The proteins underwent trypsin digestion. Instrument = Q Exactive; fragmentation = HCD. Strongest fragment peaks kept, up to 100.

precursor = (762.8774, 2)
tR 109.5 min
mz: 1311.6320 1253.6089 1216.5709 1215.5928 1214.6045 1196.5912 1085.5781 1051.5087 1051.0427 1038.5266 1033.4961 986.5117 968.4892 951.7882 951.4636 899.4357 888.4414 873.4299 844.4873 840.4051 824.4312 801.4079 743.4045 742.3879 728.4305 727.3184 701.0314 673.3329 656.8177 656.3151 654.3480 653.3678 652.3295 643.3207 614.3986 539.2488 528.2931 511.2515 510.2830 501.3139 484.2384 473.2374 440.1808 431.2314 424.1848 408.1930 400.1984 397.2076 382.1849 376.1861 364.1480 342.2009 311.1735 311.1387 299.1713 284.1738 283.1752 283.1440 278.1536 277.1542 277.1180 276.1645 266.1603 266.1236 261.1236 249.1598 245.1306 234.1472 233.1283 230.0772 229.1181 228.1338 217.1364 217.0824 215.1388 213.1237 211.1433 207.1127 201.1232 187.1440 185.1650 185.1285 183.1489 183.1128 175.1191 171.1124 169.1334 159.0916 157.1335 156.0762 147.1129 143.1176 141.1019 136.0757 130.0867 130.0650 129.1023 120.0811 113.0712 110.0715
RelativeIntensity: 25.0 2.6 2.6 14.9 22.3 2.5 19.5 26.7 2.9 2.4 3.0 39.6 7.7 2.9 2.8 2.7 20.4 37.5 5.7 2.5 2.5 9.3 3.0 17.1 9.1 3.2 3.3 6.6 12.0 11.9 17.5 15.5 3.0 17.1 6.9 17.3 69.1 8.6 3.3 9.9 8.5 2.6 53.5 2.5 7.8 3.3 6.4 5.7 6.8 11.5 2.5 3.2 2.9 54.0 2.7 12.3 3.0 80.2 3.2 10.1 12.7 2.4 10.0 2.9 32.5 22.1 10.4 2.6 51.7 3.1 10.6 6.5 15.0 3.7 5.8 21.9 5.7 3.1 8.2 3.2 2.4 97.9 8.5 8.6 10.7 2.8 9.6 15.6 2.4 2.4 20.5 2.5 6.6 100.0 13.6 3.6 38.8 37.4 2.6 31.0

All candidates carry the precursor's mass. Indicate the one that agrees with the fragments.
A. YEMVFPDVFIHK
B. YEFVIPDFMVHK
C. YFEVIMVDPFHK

C
Matched b and y ions per candidate: 2 for A, 8 for B and 12 for C.

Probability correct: 0.90
Marked peaks: 147.1129 -> y1, 284.1738 -> y2, 528.2931 -> y4, 643.3207 -> y5, 742.3879 -> y6, 873.4299 -> y7, 986.5117 -> y8, 1085.5781 -> y9, 311.1387 -> b2, 440.1808 -> b3, 539.2488 -> b4, 652.3295 -> b5, 129.1023 -> y1-H2O, 130.0867 -> y1-NH3, 266.1603 -> y2-H2O, 510.2830 -> y4-H2O, 283.1440 -> a2, 511.2515 -> a4, 201.1232 -> internal EV-CO, 217.1364 -> internal IM-CO, 229.1181 -> internal EV, 245.1306 -> internal IM, 277.1180 -> internal FE, 342.2009 -> internal EVI, 376.1861 -> internal FEV, 382.1849 -> internal PFH, 110.0715 -> imm H, 120.0811 -> imm F, 136.0757 -> imm Y